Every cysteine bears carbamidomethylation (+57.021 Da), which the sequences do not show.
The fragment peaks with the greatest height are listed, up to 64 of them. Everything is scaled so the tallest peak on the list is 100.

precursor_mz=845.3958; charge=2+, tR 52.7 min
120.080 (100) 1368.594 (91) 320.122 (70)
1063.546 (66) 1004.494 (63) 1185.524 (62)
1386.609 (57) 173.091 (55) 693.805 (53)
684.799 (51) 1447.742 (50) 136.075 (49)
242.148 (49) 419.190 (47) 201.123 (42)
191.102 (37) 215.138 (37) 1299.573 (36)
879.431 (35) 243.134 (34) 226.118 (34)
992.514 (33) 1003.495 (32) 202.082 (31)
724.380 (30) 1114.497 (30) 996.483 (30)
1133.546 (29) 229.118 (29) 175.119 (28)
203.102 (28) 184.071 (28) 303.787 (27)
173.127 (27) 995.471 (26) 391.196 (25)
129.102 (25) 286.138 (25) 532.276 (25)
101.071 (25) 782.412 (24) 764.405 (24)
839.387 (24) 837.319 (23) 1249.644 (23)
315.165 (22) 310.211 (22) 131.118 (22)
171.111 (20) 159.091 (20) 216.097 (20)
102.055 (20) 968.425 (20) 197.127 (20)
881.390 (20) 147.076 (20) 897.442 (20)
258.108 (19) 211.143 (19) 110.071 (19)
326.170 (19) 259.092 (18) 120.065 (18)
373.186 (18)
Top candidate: GDFVILHDCGANSIAT
ID confidence: 99%
Peptide ends: one end was not made by the enzyme
Annotation: imm. F 120.080, b13-H2O 1368.594, b3 320.122, b11 1185.524, b13 1386.609, y2-H2O 173.091, b13(2+) 693.805, b13-H2O(2+) 684.799, b4 419.190, int SI 201.123, y2 191.102, b12 1299.573, b8-H2O 879.431, int NS 202.082, b10 1114.497, int NS-H2O 184.071, int SI-CO 173.127, a4 391.196, b5 532.276, b7 782.412, b7-H2O 764.405, int NSI 315.165, y1-H2O 102.055, b8 897.442, imm. H 110.071, y1 120.065

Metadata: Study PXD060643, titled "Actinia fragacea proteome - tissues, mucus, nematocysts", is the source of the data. Sample origin: Actinia fragacea. Recorded for this sample: extract: SDT buffer protein extract, trypsin digest. Proteins were digested with trypsin. Which instrument and fragmentation? Q Exactive HF and HCD.